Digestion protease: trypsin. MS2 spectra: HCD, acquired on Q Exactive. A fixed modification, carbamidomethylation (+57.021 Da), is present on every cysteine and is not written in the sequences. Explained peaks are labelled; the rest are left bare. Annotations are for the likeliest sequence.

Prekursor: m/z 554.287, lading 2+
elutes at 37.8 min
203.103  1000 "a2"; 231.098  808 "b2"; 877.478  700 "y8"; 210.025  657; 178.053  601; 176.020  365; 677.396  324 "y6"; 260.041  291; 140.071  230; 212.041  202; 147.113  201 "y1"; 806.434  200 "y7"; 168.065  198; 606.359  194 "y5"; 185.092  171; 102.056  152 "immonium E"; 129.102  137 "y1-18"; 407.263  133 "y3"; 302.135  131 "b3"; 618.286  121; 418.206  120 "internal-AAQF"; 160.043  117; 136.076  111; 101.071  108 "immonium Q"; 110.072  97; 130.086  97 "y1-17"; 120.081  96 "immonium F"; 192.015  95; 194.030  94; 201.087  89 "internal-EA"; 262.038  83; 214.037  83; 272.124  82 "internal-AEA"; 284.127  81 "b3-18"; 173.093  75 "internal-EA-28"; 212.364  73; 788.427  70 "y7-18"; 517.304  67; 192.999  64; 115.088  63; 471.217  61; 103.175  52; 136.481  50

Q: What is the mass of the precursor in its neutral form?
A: 1106.559 Da, the result of (m/z minus 1.00728) times 2.

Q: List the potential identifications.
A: TEAEAAQFIK [high]

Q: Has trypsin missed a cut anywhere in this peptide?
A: No missed cleavages.

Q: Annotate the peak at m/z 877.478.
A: m/z 877.478 is due to y8, that is, the last 8 residues (AEAAQFIK), charge 1+.

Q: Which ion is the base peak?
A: Peak at m/z 203.103, assigned a2: the first 2 residues (TE), charge 1+, minus CO.

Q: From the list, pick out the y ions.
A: y1, y3, y5, y6, y7 and y8.